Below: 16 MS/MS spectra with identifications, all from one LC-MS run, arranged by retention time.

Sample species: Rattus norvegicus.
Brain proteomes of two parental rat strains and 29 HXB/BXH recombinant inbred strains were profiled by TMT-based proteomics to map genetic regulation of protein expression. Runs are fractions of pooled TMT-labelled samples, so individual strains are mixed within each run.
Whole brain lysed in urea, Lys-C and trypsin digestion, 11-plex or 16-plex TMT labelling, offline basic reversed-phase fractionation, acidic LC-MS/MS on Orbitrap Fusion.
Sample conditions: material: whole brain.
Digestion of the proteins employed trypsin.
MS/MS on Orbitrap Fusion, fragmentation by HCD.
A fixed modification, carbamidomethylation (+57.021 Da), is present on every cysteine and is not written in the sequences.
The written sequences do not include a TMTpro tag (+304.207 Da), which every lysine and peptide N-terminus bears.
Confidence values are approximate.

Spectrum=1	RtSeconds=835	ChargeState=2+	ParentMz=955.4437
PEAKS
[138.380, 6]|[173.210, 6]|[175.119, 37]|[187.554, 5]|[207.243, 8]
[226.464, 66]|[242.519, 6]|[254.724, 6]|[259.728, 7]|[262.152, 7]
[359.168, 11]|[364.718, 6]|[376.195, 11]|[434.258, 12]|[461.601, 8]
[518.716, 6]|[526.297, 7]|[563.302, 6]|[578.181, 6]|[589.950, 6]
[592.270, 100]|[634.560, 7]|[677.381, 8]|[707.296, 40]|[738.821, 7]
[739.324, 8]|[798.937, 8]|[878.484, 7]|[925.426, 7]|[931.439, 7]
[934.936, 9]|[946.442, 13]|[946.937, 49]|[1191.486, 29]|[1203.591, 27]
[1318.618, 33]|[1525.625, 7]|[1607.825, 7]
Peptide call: EERPSQGDDSENSR
Confidence: 0.99
Ion assignments: 175.12 -> y1, 262.15 -> y2, 359.17 -> y3-NH3, 376.20 -> y3, 434.26 -> b1, 563.30 -> b2, 592.27 -> y5, 707.30 -> y6, 738.82 -> y13(2+), 739.32 -> y13(2+)+i, 946.44 -> p-H2O(2+), 946.94 -> p-NH3(2+), 1191.49 -> y11, 1203.59 -> b8, 1318.62 -> b9

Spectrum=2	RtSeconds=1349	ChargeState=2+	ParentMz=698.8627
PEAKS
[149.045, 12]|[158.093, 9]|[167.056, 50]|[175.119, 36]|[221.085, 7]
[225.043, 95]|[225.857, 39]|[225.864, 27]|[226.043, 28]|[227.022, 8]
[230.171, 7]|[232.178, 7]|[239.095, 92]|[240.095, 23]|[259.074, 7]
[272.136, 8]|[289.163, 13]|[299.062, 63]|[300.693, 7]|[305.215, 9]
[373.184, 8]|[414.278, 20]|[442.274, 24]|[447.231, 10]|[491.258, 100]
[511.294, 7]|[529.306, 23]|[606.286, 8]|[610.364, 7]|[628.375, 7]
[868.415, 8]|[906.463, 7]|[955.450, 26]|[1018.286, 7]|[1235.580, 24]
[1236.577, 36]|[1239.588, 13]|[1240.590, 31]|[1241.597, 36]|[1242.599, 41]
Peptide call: HSVYDTTNR
Confidence: 0.99
Ion assignments: 158.09 -> y1-NH3, 175.12 -> y1, 272.14 -> y2-NH3, 289.16 -> y2, 305.22 -> intact tag, 373.18 -> y3-NH3, 414.28 -> a1, 442.27 -> b1, 491.26 -> y4, 511.29 -> b2-H2O, 529.31 -> b2, 606.29 -> y5, 610.36 -> b3-H2O, 628.38 -> b3, 868.42 -> y7, 906.46 -> b5, 955.45 -> y8

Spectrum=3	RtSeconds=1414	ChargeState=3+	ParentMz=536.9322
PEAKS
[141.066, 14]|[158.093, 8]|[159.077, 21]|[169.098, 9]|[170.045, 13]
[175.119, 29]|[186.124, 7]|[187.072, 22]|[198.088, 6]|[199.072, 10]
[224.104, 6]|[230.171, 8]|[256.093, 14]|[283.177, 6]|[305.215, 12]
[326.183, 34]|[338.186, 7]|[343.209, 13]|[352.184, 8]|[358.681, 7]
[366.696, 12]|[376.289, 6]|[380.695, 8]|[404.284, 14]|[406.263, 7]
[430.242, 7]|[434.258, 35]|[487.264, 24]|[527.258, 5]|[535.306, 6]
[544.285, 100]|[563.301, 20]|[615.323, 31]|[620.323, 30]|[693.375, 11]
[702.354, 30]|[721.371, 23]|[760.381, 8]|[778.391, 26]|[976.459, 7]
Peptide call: EEGTGESAGGSPAR
Confidence: 0.99
Organism: Rattus norvegicus
Ion assignments: 141.07 -> internal GT-H2O, 158.09 -> y1-NH3, 159.08 -> internal GT, 169.10 -> internal PA, 175.12 -> y1, 187.07 -> internal EG, 305.22 -> intact tag, 326.18 -> y3-NH3, 343.21 -> y3, 406.26 -> a1, 430.24 -> y4, 434.26 -> b1, 487.26 -> y5, 527.26 -> y6-NH3, 535.31 -> a2, 544.29 -> y6, 563.30 -> b2, 615.32 -> y7, 620.32 -> b3, 693.38 -> a4, 702.35 -> y8, 721.37 -> b4, 760.38 -> b5-H2O, 778.39 -> b5, 976.46 -> b7-H2O

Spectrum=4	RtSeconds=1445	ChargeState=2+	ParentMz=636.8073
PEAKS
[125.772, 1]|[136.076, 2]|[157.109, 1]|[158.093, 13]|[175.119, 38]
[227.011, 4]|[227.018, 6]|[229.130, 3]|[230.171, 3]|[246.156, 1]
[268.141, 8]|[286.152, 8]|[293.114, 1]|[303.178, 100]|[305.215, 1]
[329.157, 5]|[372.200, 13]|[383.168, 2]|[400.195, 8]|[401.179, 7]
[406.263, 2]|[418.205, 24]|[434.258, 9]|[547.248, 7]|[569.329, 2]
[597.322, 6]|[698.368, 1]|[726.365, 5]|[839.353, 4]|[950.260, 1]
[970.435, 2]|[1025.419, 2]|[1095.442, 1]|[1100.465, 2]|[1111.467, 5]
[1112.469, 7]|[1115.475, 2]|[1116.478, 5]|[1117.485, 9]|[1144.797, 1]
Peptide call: EYEEDGAR
Confidence: 0.99
Organism: Rattus norvegicus
Ion assignments: 136.08 -> Imm-Y, 157.11 -> y1-H2O, 158.09 -> y1-NH3, 175.12 -> y1, 229.13 -> y2-NH3, 246.16 -> y2, 286.15 -> y3-NH3, 293.11 -> internal YE, 303.18 -> y3, 305.22 -> intact tag, 400.20 -> y4-H2O, 401.18 -> y4-NH3, 406.26 -> a1, 418.21 -> y4, 434.26 -> b1, 547.25 -> y5, 569.33 -> a2, 597.32 -> b2, 698.37 -> a3, 726.37 -> b3, 839.35 -> y7, 970.44 -> b5

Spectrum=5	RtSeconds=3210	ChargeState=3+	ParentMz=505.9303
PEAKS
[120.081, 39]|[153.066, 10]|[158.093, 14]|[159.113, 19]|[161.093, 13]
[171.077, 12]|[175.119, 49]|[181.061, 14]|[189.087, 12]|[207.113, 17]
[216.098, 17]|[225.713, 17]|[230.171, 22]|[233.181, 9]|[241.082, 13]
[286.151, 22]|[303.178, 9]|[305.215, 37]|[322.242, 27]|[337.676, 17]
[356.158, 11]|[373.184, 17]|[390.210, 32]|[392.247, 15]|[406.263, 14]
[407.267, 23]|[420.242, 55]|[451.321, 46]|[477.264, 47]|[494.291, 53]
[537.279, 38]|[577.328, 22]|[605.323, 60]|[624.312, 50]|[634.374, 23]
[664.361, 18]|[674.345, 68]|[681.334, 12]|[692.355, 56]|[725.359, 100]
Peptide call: DGQSVTSFSQR
Confidence: 0.99
Organism: Rattus norvegicus
Ion assignments: 120.08 -> Imm-F, 158.09 -> y1-NH3, 161.09 -> internal TS-CO, 171.08 -> internal TS-H2O, 175.12 -> y1, 189.09 -> internal TS, 216.10 -> internal QS, 286.15 -> y2-NH3, 303.18 -> y2, 305.22 -> intact tag, 373.18 -> y3-NH3, 390.21 -> y3, 392.25 -> a1, 420.24 -> b1, 477.26 -> b2, 537.28 -> y4, 577.33 -> a3, 605.32 -> b3, 624.31 -> y5, 664.36 -> a4, 674.35 -> b4-H2O, 692.36 -> b4, 725.36 -> y6

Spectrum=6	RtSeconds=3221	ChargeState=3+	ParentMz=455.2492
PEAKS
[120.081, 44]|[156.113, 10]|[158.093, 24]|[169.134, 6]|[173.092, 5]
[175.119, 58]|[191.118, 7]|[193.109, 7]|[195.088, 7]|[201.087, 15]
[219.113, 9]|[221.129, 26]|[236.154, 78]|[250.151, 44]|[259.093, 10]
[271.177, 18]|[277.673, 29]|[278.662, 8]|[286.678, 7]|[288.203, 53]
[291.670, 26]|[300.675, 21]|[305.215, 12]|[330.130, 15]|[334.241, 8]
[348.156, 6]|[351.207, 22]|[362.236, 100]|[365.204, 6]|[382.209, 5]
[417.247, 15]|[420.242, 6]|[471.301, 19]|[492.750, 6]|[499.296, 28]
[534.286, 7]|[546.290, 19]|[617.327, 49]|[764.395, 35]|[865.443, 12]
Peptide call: GHTFAEELR
Confidence: 0.99
Ion assignments: 120.08 -> Imm-F, 158.09 -> y1-NH3, 173.09 -> internal AE-CO, 175.12 -> y1, 191.12 -> internal FA-CO, 201.09 -> internal AE, 219.11 -> internal FA, 250.15 -> b2(2+), 259.09 -> internal EE, 271.18 -> y2-NH3, 288.20 -> y2, 291.67 -> b3-H2O(2+), 300.68 -> b3(2+), 305.22 -> intact tag, 330.13 -> internal AEE, 334.24 -> a1, 348.16 -> internal FAE, 362.24 -> b1, 365.20 -> b4-H2O(2+), 417.25 -> y3, 471.30 -> a2, 492.75 -> y8-H2O(2+), 499.30 -> b2, 546.29 -> y4, 617.33 -> y5, 764.40 -> y6, 865.44 -> y7

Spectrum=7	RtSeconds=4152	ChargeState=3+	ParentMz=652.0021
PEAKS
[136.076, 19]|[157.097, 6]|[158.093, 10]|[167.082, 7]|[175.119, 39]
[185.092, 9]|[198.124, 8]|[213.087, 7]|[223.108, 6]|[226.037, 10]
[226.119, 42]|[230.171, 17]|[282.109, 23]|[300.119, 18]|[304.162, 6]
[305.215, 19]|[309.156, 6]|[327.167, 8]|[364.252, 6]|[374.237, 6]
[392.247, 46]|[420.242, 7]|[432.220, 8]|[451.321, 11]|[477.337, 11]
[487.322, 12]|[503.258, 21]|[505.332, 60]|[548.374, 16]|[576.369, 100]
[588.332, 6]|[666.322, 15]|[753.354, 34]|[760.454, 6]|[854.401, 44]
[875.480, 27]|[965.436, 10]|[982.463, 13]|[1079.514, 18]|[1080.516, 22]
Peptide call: SLAPSDPQTSYAQER
Confidence: 0.99
Organism: Rattus norvegicus
Ion assignments: 136.08 -> Imm-Y, 157.10 -> internal PS-CO, 158.09 -> y1-NH3, 167.08 -> internal PS-H2O, 175.12 -> y1, 185.09 -> internal PS, 198.12 -> internal PQ-CO, 213.09 -> internal DP, 226.12 -> internal PQ, 282.11 -> internal PSD-H2O, 300.12 -> internal PSD, 304.16 -> y2, 305.22 -> intact tag, 309.16 -> internal PQT-H2O, 327.17 -> internal PQT, 364.25 -> a1, 392.25 -> b1, 432.22 -> y3, 477.34 -> a2, 487.32 -> b2-H2O, 503.26 -> y4, 505.33 -> b2, 548.37 -> a3, 576.37 -> b3, 666.32 -> y5, 753.35 -> y6, 760.45 -> b5, 854.40 -> y7, 875.48 -> b6, 965.44 -> y8-NH3, 982.46 -> y8, 1079.51 -> y9, 1080.52 -> y9+i

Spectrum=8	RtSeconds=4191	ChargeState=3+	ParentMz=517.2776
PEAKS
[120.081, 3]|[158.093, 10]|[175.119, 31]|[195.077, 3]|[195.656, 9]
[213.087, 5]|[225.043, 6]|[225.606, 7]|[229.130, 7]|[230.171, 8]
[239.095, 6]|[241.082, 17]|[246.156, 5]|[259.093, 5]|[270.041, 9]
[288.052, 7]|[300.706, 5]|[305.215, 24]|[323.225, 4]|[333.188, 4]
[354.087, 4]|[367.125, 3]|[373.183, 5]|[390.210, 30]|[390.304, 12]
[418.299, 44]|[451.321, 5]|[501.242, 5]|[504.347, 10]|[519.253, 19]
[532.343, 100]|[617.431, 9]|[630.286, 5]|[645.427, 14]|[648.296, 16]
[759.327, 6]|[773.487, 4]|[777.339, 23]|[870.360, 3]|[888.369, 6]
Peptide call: LNLQEEEGSAR
Confidence: 0.99
Ion assignments: 158.09 -> y1-NH3, 175.12 -> y1, 229.13 -> y2-NH3, 241.08 -> internal EE-H2O, 246.16 -> y2, 259.09 -> internal EE, 305.22 -> intact tag, 333.19 -> y3, 373.18 -> y4-NH3, 390.21 -> y4, 390.30 -> a1, 418.30 -> b1, 501.24 -> y5-H2O, 504.35 -> a2, 519.25 -> y5, 532.34 -> b2, 617.43 -> a3, 630.29 -> y6-H2O, 645.43 -> b3, 648.30 -> y6, 759.33 -> y7-H2O, 773.49 -> b4, 777.34 -> y7, 888.37 -> y8-NH3

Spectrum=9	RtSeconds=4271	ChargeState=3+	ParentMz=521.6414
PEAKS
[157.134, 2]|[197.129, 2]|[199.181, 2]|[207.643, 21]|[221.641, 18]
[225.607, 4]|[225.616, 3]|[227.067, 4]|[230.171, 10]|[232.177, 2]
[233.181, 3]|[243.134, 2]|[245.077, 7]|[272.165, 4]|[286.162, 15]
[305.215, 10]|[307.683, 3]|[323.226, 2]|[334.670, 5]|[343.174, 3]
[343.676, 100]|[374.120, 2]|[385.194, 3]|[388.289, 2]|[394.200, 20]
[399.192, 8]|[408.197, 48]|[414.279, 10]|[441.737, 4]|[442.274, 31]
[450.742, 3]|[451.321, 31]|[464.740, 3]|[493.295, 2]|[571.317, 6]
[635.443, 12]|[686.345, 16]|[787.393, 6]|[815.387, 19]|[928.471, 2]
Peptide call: HEDELLAK
Confidence: 0.99
Organism: Rattus norvegicus
Ion assignments: 221.64 -> b1(2+), 227.07 -> internal ED-H2O, 243.13 -> internal EL, 245.08 -> internal ED, 286.16 -> b2(2+), 305.22 -> intact tag, 334.67 -> b3-H2O(2+), 343.68 -> b3(2+), 374.12 -> internal EDE, 399.19 -> b4-H2O(2+), 408.20 -> b4(2+), 414.28 -> a1, 442.27 -> b1, 451.32 -> y1, 464.74 -> b5(2+), 571.32 -> b2, 635.44 -> y3, 686.35 -> b3, 787.39 -> a4, 815.39 -> b4, 928.47 -> b5

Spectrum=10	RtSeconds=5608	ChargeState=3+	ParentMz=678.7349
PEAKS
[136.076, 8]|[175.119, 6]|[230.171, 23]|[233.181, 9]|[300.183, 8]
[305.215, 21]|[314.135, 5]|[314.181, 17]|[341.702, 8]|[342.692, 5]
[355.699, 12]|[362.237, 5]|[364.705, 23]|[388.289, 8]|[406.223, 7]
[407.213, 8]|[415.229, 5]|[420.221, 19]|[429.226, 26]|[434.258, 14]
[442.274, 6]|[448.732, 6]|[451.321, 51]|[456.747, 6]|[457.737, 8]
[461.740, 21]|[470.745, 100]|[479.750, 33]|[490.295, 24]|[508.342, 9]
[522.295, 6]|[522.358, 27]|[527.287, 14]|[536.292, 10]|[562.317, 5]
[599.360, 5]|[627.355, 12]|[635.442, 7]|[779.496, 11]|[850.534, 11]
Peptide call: GQHTETLLAGSLAK
Confidence: 0.99
Organism: Rattus norvegicus
Ion assignments: 305.22 -> intact tag, 314.18 -> b3(2+), 355.70 -> b4-H2O(2+), 362.24 -> b1, 364.71 -> b4(2+), 420.22 -> b5-H2O(2+), 429.23 -> b5(2+), 451.32 -> y1, 470.75 -> b6-H2O(2+), 479.75 -> b6(2+), 490.30 -> b2, 522.36 -> y2, 527.29 -> b7-H2O(2+), 536.29 -> b7(2+), 599.36 -> a3, 627.36 -> b3, 635.44 -> y3, 779.50 -> y5, 850.53 -> y6

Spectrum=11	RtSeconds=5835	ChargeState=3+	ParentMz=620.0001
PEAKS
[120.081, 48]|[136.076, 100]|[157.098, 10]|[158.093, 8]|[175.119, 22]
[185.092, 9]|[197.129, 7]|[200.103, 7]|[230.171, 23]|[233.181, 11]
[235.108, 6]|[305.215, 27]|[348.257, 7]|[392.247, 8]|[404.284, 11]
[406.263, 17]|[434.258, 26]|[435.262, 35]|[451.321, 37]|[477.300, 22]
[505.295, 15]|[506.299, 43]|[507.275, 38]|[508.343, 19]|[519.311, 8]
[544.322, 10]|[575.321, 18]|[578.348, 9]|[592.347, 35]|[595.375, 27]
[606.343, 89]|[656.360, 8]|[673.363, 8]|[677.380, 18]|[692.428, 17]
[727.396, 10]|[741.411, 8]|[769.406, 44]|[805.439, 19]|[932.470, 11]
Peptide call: SDVYYFSPSGK
Confidence: 0.99
Ion assignments: 120.08 -> Imm-F, 136.08 -> Imm-Y, 157.10 -> internal SP-CO, 185.09 -> internal SP, 235.11 -> internal FS, 305.22 -> intact tag, 392.25 -> b1, 451.32 -> y1, 507.28 -> b2, 508.34 -> y2, 578.35 -> a3, 595.38 -> y3, 606.34 -> b3, 692.43 -> y4, 741.41 -> a4, 769.41 -> b4, 932.47 -> b5

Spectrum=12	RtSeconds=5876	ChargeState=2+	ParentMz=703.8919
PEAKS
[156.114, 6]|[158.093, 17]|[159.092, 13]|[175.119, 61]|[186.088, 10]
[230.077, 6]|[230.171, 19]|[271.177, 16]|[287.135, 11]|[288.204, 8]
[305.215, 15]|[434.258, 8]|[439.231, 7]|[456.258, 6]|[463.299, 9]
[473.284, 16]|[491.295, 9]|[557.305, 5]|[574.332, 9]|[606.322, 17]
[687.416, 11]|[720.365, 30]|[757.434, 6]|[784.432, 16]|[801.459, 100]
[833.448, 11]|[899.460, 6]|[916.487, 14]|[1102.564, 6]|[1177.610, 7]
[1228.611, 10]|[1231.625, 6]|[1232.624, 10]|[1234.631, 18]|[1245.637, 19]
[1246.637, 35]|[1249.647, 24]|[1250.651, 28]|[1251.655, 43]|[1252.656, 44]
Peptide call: WDNLTGQLR
Confidence: 0.99
Ion assignments: 158.09 -> y1-NH3, 159.09 -> Imm-W, 175.12 -> y1, 186.09 -> internal GQ, 230.08 -> internal DN, 271.18 -> y2-NH3, 287.14 -> internal TGQ, 288.20 -> y2, 305.22 -> intact tag, 456.26 -> y4-NH3, 463.30 -> a1, 473.28 -> y4, 491.30 -> b1, 557.31 -> y5-NH3, 574.33 -> y5, 606.32 -> b2, 687.42 -> y6, 720.37 -> b3, 784.43 -> y7-NH3, 801.46 -> y7, 833.45 -> b4, 899.46 -> y8-NH3, 916.49 -> y8

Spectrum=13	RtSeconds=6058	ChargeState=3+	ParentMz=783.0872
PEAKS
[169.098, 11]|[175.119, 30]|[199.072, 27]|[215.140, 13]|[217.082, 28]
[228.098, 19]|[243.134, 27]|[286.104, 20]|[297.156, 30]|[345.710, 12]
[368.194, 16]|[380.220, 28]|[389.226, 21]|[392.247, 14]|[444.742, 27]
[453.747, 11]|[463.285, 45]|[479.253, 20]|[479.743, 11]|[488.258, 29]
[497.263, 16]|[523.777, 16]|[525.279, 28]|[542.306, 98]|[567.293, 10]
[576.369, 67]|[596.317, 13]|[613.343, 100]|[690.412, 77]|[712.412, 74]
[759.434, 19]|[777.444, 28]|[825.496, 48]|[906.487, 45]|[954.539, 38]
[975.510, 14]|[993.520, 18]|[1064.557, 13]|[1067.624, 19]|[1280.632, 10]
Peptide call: SALNSESASELELVAPAQAR
Confidence: 0.99
Ion assignments: 169.10 -> internal AP, 175.12 -> y1, 199.07 -> internal SE-H2O, 215.14 -> internal EL-CO, 217.08 -> internal SE, 243.13 -> internal EL, 297.16 -> internal PAQ, 368.19 -> internal APAQ, 392.25 -> b1, 463.29 -> b2, 525.28 -> y5-NH3, 542.31 -> y5, 576.37 -> b3, 596.32 -> y6-NH3, 613.34 -> y6, 690.41 -> b4, 712.41 -> y7, 759.43 -> b5-H2O, 777.44 -> b5, 825.50 -> y8, 906.49 -> b6, 954.54 -> y9, 975.51 -> b7-H2O, 993.52 -> b7, 1064.56 -> b8, 1067.62 -> y10, 1280.63 -> b10

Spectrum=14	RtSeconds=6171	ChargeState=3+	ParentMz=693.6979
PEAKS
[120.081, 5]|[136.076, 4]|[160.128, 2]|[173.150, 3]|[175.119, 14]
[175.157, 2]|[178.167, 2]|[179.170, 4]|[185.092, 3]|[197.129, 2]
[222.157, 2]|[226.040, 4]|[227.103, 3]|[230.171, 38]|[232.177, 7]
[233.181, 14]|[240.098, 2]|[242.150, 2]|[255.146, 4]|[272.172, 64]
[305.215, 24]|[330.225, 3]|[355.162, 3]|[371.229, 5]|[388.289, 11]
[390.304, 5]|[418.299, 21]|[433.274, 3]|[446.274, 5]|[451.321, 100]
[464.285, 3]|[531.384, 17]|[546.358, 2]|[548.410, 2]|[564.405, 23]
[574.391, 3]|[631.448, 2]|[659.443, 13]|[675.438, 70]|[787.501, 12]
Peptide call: LLQQLAM[+15.9949]TGTEEGDPR
Confidence: 0.90
Organism: Rattus norvegicus
Ion assignments: 175.12 -> y1, 255.15 -> y2-NH3, 272.17 -> y2, 305.22 -> intact tag, 390.30 -> a1, 418.30 -> b1, 531.38 -> b2, 631.45 -> a3, 659.44 -> b3, 787.50 -> b4

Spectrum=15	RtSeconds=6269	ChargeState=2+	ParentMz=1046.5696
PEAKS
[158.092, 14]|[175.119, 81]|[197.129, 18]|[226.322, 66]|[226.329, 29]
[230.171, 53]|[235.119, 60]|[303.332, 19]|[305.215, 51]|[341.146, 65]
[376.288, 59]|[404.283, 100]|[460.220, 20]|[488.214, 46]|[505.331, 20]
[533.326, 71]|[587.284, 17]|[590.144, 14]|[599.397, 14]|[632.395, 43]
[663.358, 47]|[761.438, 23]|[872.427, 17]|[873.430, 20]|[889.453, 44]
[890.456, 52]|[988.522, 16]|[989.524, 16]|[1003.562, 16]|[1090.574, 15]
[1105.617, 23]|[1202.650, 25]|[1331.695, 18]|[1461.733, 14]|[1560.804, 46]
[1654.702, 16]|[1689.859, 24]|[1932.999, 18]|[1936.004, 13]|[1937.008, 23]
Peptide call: VEVEEITVPENFVQR
Confidence: 0.99
Organism: Rattus norvegicus
Ion assignments: 158.09 -> y1-NH3, 175.12 -> y1, 197.13 -> internal VP, 305.22 -> intact tag, 341.15 -> internal PEN, 376.29 -> a1, 404.28 -> b1, 488.21 -> internal PENF, 505.33 -> a2, 533.33 -> b2, 587.28 -> internal PENFV, 632.40 -> b3, 663.36 -> y5, 761.44 -> b4, 872.43 -> y7-NH3, 889.45 -> y7, 988.52 -> y8, 989.52 -> y8+i, 1003.56 -> b6, 1202.65 -> y10, 1331.70 -> y11

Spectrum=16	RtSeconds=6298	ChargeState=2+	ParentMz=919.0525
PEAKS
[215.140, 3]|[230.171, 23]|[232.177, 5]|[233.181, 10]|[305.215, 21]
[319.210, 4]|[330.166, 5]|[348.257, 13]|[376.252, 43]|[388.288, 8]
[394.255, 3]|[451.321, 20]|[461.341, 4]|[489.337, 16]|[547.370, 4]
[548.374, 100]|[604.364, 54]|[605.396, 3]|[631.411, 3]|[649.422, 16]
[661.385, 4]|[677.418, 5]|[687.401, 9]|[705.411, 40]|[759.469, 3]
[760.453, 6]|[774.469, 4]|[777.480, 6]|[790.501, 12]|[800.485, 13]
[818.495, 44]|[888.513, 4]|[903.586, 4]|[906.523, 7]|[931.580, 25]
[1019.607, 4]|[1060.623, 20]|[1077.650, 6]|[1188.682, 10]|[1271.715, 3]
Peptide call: ALDTLLEQTPK
Confidence: 0.99
Organism: Rattus norvegicus
Ion assignments: 215.14 -> internal TL, 305.22 -> intact tag, 330.17 -> internal LDT, 348.26 -> a1, 376.25 -> b1, 451.32 -> y1, 461.34 -> a2, 489.34 -> b2, 548.37 -> y2, 604.36 -> b3, 631.41 -> y3-H2O, 649.42 -> y3, 677.42 -> a4, 687.40 -> b4-H2O, 705.41 -> b4, 759.47 -> y4-H2O, 760.45 -> y4-NH3, 777.48 -> y4, 790.50 -> a5, 800.49 -> b5-H2O, 818.50 -> b5, 888.51 -> y5-H2O, 903.59 -> a6, 906.52 -> y5, 931.58 -> b6, 1019.61 -> y6, 1060.62 -> b7, 1188.68 -> b8, 1271.72 -> b9-H2O